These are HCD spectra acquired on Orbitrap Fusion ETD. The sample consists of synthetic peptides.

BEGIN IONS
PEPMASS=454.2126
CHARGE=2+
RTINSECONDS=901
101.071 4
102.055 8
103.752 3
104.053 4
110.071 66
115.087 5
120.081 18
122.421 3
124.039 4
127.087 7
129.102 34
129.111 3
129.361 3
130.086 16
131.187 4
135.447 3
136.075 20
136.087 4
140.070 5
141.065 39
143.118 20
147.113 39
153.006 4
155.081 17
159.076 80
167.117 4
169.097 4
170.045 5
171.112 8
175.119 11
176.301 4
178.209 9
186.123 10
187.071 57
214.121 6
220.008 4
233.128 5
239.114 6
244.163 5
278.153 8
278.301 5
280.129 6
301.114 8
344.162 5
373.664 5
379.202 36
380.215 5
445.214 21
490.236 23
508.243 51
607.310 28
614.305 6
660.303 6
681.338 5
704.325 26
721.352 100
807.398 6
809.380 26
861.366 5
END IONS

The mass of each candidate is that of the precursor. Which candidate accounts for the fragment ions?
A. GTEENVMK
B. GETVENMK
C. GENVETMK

Answer: C

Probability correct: 0.99
Interpreted peaks:
721.352	y6
159.076	a2
187.071	b2
508.243	y4
147.113	y1
379.202	y3
129.102	y1-H2O
607.310	y5
704.325	y6-NH3
490.236	y4-H2O
130.086	y1-NH3
186.123	internal NV-CO
278.153	y2
301.114	b3
102.055	immonium E
214.121	internal NV
104.053	immonium M